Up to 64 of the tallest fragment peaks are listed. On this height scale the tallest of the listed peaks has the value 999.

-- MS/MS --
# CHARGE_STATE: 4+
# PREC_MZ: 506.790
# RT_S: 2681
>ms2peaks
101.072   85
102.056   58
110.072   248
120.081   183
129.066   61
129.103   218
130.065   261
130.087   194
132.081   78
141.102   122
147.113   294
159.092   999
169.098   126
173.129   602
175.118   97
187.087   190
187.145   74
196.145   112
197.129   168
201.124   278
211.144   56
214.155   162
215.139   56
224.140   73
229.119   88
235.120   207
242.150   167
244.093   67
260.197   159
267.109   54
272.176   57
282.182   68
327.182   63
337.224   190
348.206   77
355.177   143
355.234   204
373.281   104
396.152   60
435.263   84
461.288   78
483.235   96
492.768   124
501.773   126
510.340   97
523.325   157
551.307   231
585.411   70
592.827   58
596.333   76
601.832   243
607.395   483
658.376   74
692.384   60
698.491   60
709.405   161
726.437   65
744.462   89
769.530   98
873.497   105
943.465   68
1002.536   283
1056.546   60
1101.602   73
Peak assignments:
147.113	y1
260.197	y2
373.281	y3
187.145	y3^2
510.340	y4
607.395	y5
873.497	y7
1002.536	y8
501.773	y8^2
1101.602	y9
551.307	y9^2
601.832	y10^2
658.376	y11^2
242.150	b2
355.234	b3
523.325	b5
709.405	b6
129.103	y1-18
130.087	y1-17
492.768	y8-18^2
592.827	y10-18^2
224.140	b2-18
337.224	b3-18
435.263	b4-17
692.384	b6-17
101.072	a1
214.155	a2
141.102	PA-28 internal
169.098	PA internal
173.129	TV-28 internal
197.129	LT-18 internal
201.124	TV internal
211.144	LP internal
215.139	LT internal
229.119	VE internal
235.120	HP internal
267.109	EH internal
282.182	LPA internal
348.206	PHL internal
355.177	PAW internal
396.152	EEH internal
461.288	PHLL internal
102.056	imm. E
110.072	imm. H
159.092	imm. W
Best match: QILPAWLTVEEHPHLLK
Match probability: 99%
Chemical formula: C96H150N24O24; Monoisotopic mass: 2023.1255 Da; Backbone bonds with an ion: 13 of 16; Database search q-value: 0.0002

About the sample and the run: Enzyme: trypsin. MS used: Q Exactive.